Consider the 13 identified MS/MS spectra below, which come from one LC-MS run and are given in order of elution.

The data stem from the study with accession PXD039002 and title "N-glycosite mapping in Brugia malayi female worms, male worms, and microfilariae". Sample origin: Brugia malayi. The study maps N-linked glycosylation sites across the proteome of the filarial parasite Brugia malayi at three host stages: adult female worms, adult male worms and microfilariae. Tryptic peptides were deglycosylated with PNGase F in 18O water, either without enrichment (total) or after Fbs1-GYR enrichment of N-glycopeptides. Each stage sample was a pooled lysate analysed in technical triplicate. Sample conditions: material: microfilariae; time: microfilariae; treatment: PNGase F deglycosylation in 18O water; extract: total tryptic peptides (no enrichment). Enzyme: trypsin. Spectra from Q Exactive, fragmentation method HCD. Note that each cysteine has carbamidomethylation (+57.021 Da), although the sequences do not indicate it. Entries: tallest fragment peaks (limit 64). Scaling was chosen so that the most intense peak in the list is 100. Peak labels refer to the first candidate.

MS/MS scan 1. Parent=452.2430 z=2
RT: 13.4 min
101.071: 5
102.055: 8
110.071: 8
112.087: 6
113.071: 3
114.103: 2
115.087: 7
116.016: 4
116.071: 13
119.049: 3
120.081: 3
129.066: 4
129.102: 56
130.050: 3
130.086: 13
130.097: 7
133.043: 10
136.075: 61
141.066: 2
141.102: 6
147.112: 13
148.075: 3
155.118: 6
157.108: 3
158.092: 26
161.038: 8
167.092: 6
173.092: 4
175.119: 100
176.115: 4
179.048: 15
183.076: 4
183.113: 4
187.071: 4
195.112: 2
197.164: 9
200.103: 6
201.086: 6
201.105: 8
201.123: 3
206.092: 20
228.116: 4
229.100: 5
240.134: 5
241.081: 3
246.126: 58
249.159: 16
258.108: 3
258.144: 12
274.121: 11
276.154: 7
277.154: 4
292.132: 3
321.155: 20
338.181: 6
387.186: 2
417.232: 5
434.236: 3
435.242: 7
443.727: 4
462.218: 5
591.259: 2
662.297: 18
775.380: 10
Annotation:
129.102	y(1)-H2O
662.297	y(6)
130.086	y(1)-NH3
147.112	y(1)
258.144	y(2)-H2O
775.380	y(7)
102.055	imm(E)
276.154	y(2)
462.218	y(4)
443.727	parent-NH3++
387.186	y(3)-H2O
591.259	y(5)
Match: KIAEGEEK
Conf.: 90%

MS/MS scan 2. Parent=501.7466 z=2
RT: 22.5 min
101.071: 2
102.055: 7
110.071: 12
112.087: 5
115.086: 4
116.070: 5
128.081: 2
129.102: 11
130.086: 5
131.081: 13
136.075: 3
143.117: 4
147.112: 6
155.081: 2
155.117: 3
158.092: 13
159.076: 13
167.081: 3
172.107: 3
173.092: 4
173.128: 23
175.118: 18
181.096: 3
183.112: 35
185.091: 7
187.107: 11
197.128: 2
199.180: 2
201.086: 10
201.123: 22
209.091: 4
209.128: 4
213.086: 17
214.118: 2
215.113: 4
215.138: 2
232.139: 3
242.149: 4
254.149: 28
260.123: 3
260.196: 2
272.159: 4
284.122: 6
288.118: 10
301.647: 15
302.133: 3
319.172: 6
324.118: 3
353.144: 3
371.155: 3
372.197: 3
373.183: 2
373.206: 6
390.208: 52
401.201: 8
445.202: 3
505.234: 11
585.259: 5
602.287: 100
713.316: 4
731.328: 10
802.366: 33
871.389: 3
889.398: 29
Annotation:
602.287	y(6)
390.208	y(4)
183.112	b(2)-H2O
802.366	y(8)
889.398	y(9)
254.149	b(3)-H2O
173.128	a(2)
201.123	b(2)
175.118	y(1)
213.086	int PD
301.647	y(6)++
158.092	y(1)-NH3
159.076	int SA
131.081	int SA-CO
505.234	y(5)
288.118	int SAE
731.328	y(7)
201.086	int AE
401.201	b(4)
185.091	int PD-CO
102.055	imm(E)
284.122	int PDA
319.172	y(3)
373.206	a(4)
112.087	imm(R-NH3)
585.259	y(6)-NH3
173.092	int AE-CO
272.159	b(3)
215.113	y(2)-NH3
713.316	y(7)-H2O
232.139	y(2)
372.197	y(4)-H2O
445.202	y(9)++
871.389	y(9)-H2O
371.155	int PDAS
373.183	y(4)-NH3
Match: ISAEPDASGR
Conf.: 99%

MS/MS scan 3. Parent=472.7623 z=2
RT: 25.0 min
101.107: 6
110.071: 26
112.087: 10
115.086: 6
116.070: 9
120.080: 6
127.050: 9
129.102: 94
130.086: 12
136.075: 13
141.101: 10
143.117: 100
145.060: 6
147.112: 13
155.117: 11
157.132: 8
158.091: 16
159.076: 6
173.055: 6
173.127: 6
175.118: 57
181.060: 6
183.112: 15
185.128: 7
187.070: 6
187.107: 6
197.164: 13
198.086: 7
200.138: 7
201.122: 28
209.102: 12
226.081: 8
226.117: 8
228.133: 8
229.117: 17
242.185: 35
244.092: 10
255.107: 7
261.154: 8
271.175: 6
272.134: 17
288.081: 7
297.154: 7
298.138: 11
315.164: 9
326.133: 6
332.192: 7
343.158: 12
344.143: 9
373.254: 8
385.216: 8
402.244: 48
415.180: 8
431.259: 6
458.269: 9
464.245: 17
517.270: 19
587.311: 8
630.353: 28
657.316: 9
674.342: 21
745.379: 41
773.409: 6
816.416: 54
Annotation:
175.118	y(1)
816.416	y(7)
402.244	y(3)
745.379	y(6)
630.353	y(5)
517.270	y(4)
464.245	parent-NH3++
272.134	y(2)-NH3
158.091	y(1)-NH3
183.112	b(2)-NH3
343.158	int DIN
298.138	b(3)-NH3
112.087	imm(R-NH3)
315.164	b(3)
344.143	int DID
385.216	y(3)-NH3
415.180	int ADID
200.138	b(2)
297.154	b(3)-H2O
101.107	a(1)
Match: KADIDINR
Conf.: 99%

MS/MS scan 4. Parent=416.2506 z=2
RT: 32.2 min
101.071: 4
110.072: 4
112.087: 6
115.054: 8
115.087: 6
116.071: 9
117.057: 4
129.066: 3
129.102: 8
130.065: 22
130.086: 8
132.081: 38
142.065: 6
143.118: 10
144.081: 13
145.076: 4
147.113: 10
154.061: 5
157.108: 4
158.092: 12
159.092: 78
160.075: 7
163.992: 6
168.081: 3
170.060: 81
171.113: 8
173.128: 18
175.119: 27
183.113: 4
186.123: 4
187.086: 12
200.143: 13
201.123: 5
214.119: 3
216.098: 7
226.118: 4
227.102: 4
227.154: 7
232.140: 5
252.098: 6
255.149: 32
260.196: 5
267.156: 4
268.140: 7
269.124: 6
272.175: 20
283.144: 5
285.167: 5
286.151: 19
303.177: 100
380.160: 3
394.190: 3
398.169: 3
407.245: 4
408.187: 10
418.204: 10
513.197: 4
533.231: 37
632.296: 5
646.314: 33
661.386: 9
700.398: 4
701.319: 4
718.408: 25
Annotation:
718.408	y(7)
147.113	y(1)
143.118	a(2)
661.386	y(6)
129.102	y(1)-H2O
171.113	b(2)
130.086	y(1)-NH3
260.196	y(2)
700.398	y(7)-H2O
407.245	parent-H2O++
Match: LGSTNVLK
Conf.: 90%

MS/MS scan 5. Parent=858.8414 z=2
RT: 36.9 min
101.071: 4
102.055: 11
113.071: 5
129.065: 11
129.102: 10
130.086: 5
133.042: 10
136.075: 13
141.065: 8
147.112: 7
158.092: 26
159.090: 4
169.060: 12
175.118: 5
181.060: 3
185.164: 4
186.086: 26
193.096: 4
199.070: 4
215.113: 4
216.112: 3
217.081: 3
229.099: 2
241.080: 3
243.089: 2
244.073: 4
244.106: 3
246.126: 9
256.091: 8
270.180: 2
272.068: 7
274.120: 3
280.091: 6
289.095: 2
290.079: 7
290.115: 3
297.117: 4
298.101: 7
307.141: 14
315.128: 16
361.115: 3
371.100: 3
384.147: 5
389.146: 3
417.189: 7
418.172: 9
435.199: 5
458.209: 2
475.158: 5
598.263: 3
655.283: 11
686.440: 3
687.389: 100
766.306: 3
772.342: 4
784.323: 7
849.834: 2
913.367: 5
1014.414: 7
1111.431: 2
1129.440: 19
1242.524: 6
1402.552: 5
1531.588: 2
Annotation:
186.086	b(2)
158.092	a(2)
1129.440	y(9)
315.128	b(3)
307.141	y(2)
136.075	imm(Y)
169.060	b(2)-NH3
102.055	imm(E)
655.283	y(5)
133.042	imm(C(cam))
129.102	y(1)-H2O
418.172	y(3)-NH3
246.126	int CI-CO
298.101	b(3)-NH3
417.189	y(3)-H2O
272.068	int EC-H2O
1014.414	y(8)
147.112	y(1)
290.079	int EC
784.323	y(6)
1242.524	y(10)
475.158	b(4)
1402.552	y(11)
130.086	y(1)-NH3
435.199	y(3)
913.367	y(7)
101.071	imm(Q)
199.070	int DT-H2O
297.117	b(3)-H2O
598.263	y(4)
389.146	int CID
274.120	int CI
766.306	y(12)++
290.115	y(2)-NH3
361.115	int AEC
217.081	int DT
1531.588	y(12)
1111.431	y(9)-H2O
849.834	parent-H2O++
289.095	int QC
Match: NAECIDTEEGYQCK
Conf.: 90%

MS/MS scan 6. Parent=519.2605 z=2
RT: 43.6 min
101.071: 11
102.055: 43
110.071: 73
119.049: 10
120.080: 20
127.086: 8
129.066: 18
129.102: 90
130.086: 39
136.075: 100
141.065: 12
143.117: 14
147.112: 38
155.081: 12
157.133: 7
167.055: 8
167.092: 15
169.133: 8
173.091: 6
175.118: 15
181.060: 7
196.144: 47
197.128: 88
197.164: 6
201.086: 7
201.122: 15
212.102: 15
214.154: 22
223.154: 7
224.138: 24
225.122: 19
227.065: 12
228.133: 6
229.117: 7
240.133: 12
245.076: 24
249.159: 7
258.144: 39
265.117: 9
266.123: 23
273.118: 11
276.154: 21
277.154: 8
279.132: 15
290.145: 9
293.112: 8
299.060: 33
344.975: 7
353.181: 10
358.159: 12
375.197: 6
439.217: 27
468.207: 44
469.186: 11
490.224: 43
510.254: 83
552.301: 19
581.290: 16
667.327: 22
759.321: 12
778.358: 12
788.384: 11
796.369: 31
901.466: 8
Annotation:
136.075	imm(Y)
129.102	y(1)-H2O
510.254	parent-H2O++
468.207	b(4)-H2O
102.055	imm(E)
130.086	y(1)-NH3
258.144	y(2)-H2O
147.112	y(1)
796.369	y(6)
439.217	y(3)
245.076	int ED
224.138	b(2)-H2O
214.154	a(2)
667.327	y(5)
276.154	y(2)
552.301	y(4)
225.122	b(2)-NH3
581.290	b(5)-H2O
201.122	int DL-CO
227.065	int ED-H2O
358.159	int LED
778.358	y(6)-H2O
101.071	a(1)
353.181	b(3)-H2O
265.117	int YE-CO
293.112	int YE
277.154	int LY
249.159	int LY-CO
229.117	int DL
Match: QLEDLYEK
Conf.: 99%

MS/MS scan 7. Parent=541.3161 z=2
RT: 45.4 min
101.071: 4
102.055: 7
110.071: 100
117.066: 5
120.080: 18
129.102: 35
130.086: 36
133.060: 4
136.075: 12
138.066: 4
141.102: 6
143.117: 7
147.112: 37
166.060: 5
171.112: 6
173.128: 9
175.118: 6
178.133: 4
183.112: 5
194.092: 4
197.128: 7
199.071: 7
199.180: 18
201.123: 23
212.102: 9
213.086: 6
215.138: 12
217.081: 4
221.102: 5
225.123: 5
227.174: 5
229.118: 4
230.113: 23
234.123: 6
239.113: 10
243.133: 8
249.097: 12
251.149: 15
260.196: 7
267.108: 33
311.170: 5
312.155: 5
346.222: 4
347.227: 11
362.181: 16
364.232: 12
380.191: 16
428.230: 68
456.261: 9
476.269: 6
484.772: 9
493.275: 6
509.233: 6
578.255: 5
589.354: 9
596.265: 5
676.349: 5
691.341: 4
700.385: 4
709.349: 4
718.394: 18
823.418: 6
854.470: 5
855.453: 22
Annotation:
110.071	imm(H)
428.230	y(7)++
147.112	y(1)
130.086	y(1)-NH3
129.102	y(1)-H2O
267.108	int HE
201.123	int SL
855.453	y(7)
199.180	a(2)
718.394	y(6)
380.191	int LHE
362.181	int LHE-H2O
251.149	int LH
215.138	int EI-CO
364.232	b(3)
249.097	int HE-H2O
347.227	y(3)
239.113	int HE-CO
484.772	y(8)++
589.354	y(5)
173.128	int SL-CO
243.133	int EI
102.055	imm(E)
260.196	y(2)
199.071	int ES-H2O
476.269	y(4)
509.233	int HEIE
493.275	b(4)
227.174	b(2)
225.123	int EI-H2O
183.112	int SL-H2O
700.385	y(6)-H2O
217.081	int ES
346.222	b(3)-H2O
Match: ILHEIESLK
Conf.: 99%

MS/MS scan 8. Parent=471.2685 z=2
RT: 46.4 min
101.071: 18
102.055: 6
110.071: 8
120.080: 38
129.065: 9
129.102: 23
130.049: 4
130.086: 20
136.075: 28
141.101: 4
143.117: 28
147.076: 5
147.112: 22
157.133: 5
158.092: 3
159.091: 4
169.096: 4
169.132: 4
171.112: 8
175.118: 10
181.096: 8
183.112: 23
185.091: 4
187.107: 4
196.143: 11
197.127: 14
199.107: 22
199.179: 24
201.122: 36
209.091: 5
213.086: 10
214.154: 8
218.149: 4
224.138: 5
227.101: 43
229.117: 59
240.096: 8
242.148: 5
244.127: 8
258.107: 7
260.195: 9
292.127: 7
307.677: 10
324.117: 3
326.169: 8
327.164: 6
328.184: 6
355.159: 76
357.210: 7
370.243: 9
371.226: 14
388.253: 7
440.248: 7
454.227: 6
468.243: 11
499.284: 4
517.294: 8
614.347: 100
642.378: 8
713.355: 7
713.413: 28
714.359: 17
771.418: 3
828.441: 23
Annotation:
614.347	y(5)
355.159	int PEQ
229.117	b(2)
201.122	a(2)
713.413	y(6)
828.441	y(7)
129.102	y(1)-H2O
147.112	y(1)
130.086	y(1)-NH3
101.071	imm(Q)
371.226	y(3)-NH3
468.243	int PEQI
307.677	y(5)++
260.195	y(2)
370.243	y(3)-H2O
326.169	int VPE
517.294	y(4)
388.253	y(3)
357.210	y(6)++
328.184	b(3)
454.227	int VPEQ
102.055	imm(E)
499.284	y(4)-H2O
Match: IDVPEQIK
Conf.: 99%

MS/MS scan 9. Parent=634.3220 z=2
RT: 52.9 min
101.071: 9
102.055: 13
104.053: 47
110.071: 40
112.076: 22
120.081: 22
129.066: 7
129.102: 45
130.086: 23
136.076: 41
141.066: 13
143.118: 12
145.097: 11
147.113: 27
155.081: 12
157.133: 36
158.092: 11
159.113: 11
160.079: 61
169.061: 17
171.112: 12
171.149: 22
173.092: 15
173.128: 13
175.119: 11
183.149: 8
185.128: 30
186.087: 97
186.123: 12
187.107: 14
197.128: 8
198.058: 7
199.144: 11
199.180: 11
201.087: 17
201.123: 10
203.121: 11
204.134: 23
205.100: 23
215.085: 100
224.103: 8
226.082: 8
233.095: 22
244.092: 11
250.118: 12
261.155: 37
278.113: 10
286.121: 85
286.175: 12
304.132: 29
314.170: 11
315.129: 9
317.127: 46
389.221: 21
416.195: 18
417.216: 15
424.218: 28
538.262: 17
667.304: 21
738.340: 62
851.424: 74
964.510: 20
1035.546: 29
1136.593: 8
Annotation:
215.085	b(2)-H2O
286.121	b(3)-H2O
851.424	y(8)
738.340	y(7)
104.053	imm(M)
129.102	y(1)-H2O
136.076	imm(Y)
261.155	y(3)
157.133	int AI-CO
185.128	int AI
304.132	b(3)
1035.546	y(10)
424.218	y(4)
147.113	y(1)
130.086	y(1)-NH3
205.100	a(2)
204.134	y(2)
233.095	b(2)
667.304	y(6)
389.221	a(4)
964.510	y(9)
201.087	int AE
538.262	y(5)
173.092	int TA
417.216	b(4)
187.107	y(2)-NH3
102.055	imm(E)
155.081	int TA-H2O
186.123	y(2)-H2O
250.118	int NY-CO
286.175	int TAI
244.092	int EN
145.097	int TA-CO
314.170	int LAE
278.113	int NY
315.129	int AEN
1136.593	y(11)
226.082	int EN-H2O
Match: MTAILAENYGGK
Conf.: 99%

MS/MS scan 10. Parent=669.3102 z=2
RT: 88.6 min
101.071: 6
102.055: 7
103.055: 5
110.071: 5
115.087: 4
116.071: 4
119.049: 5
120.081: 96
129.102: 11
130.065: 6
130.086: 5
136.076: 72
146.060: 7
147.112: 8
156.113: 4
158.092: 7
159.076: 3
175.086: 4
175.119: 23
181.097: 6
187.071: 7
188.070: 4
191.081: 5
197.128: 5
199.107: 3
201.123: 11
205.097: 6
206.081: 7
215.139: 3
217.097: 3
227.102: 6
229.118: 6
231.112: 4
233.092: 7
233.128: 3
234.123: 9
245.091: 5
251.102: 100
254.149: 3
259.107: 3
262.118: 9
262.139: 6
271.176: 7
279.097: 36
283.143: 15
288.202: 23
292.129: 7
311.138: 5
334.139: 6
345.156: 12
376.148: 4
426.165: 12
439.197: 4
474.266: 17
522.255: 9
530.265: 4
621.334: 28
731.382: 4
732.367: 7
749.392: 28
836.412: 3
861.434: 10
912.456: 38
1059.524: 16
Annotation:
251.102	a(2)
120.081	imm(F)
136.076	imm(Y)
912.456	y(7)
279.097	b(2)
749.392	y(6)
621.334	y(5)
175.119	y(1)
288.202	y(2)
474.266	y(4)
1059.524	y(8)
283.143	int YF-CO
426.165	b(3)
292.129	int YQ
102.055	imm(E)
158.092	y(1)-NH3
187.071	int GE
732.367	y(6)-NH3
271.176	y(2)-NH3
334.139	int FGE
101.071	imm(Q)
205.097	int FG
311.138	int YF
439.197	int FYQ
731.382	y(6)-H2O
530.265	y(8)++
159.076	int GE-CO
Match: DYFYQFGEIR
Conf.: 99%

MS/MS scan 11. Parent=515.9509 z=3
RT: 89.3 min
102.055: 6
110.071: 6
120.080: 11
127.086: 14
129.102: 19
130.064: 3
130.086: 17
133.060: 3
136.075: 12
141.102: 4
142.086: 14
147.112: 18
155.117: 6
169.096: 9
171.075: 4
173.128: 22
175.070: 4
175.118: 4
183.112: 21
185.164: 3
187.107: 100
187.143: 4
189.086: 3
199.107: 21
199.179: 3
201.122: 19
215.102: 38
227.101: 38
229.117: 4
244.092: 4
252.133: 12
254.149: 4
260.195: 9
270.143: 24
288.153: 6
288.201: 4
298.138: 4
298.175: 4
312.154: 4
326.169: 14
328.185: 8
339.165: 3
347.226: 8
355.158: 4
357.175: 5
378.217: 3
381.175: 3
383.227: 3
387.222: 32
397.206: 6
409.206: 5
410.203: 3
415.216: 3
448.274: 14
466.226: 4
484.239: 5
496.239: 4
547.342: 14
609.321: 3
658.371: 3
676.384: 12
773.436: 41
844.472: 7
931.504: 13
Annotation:
187.107	a(2)
773.436	y(7)
227.101	int PE
215.102	b(2)
387.222	y(7)++
270.143	int LSS-H2O
173.128	int LS-CO
199.107	int PE-CO
183.112	int LS-H2O
129.102	y(1)-H2O
201.122	int LS
147.112	y(1)
130.086	y(1)-NH3
326.169	int PEV
448.274	y(4)
547.342	y(5)
931.504	y(9)
676.384	y(6)
169.096	int AP
260.195	y(2)
328.185	b(3)
347.226	y(3)
844.472	y(8)
102.055	imm(E)
288.153	int LSS
397.206	b(4)-H2O
484.239	b(5)-H2O
229.117	int EV
298.138	int APE
141.102	int AP-CO
175.070	int SS
171.075	int TS-H2O
415.216	b(4)
189.086	int TS
378.217	y(7)-H2O++
658.371	y(6)-H2O
Match: DVLSSISAPEVTSLK
Conf.: 99%

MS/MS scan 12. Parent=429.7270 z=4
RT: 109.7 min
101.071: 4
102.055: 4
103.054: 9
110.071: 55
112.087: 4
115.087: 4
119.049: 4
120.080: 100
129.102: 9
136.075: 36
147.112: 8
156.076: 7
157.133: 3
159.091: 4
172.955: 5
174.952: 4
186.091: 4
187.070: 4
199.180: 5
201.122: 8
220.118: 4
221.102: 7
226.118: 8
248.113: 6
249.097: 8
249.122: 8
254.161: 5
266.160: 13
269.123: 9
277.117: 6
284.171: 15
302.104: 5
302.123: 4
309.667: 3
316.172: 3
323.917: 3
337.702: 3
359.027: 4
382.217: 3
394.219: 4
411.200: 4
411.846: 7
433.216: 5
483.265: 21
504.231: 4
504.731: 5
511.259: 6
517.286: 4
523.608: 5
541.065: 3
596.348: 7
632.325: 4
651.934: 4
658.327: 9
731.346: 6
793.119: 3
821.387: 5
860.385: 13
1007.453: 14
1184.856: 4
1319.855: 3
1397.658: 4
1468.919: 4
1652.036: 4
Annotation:
120.080	imm(F)
110.071	imm(H)
136.075	imm(Y)
483.265	y(4)
284.171	y(2)
1007.453	b(8)
266.160	y(2)-H2O
658.327	b(5)
129.102	y(1)-H2O
147.112	y(1)
226.118	int PQ
249.122	a(2)
596.348	y(5)
277.117	b(2)
511.259	int ERPQ
523.608	y(13)+++
254.161	int RP
821.387	b(6)
433.216	b(3)
394.219	y(3)-H2O
101.071	imm(Q)
411.200	b(6)++
102.055	imm(E)
112.087	imm(R-NH3)
187.070	int AD
504.231	b(8)++
382.217	int RPQ
Match: FERPQYADLLAQHK
Conf.: 99%

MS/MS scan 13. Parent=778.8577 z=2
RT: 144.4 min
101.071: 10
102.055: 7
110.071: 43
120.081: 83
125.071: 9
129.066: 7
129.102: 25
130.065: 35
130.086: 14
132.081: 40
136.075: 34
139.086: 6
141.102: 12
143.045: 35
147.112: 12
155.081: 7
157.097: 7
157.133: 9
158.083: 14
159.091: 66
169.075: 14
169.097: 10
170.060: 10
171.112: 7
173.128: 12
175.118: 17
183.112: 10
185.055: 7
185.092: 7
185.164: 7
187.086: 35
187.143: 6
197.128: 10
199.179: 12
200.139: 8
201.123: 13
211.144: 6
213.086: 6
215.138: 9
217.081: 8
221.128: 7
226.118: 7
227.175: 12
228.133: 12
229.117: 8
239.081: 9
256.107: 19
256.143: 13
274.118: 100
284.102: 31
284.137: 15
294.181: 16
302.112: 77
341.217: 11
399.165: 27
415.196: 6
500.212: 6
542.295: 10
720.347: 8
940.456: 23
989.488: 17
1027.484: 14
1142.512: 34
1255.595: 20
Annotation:
274.118	a(2)
120.081	imm(F)
302.112	b(2)
159.091	imm(W)
1142.512	y(9)
284.102	b(2)-H2O
399.165	int PWD
129.102	y(1)-H2O
940.456	y(7)
1255.595	y(10)
294.181	y(2)
284.137	int PW
130.086	y(1)-NH3
1027.484	y(8)
201.123	int ID-CO
256.143	int PW-CO
147.112	y(1)
542.295	y(4)
229.117	int ID
217.081	int DT
157.097	int SP-CO
185.092	int SP
415.196	b(3)
500.212	int PWDT
Match: DWIDSPWDTFFK
Conf.: 99%